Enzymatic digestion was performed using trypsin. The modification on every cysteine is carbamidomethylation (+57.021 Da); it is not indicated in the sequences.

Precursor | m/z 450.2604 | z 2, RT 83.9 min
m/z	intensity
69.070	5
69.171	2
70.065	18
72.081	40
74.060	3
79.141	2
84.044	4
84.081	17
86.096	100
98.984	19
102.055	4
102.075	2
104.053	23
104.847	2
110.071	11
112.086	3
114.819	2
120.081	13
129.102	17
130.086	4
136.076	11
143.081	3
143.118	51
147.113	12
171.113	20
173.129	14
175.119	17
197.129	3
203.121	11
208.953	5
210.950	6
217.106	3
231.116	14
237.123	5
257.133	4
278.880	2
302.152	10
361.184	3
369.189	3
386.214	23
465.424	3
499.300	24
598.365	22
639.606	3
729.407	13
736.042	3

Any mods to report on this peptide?
No modification to report.

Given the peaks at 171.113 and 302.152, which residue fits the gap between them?
A residue mass of 131.040, that of methionine (M), matches the observed gap of 131.039.

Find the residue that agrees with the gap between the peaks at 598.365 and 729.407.
A difference of 131.042 is observed; it matches methionine (M), residue mass 131.040.

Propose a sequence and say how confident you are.
AVMVIPNR
Chance of being right: 99%

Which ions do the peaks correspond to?
70.07 (imm(P)), 72.08 (imm(V)), 86.10 (imm(L/I)), 104.05 (imm(M)), 112.09 (imm(R-17)), 143.12 (a2), 171.11 (b2), 175.12 (y1), 203.12 (VM-28 internal), 231.12 (VM internal), 302.15 (b3), 369.19 (y3-17), 386.21 (y3), 499.30 (y4), 598.37 (y5), 729.41 (y6)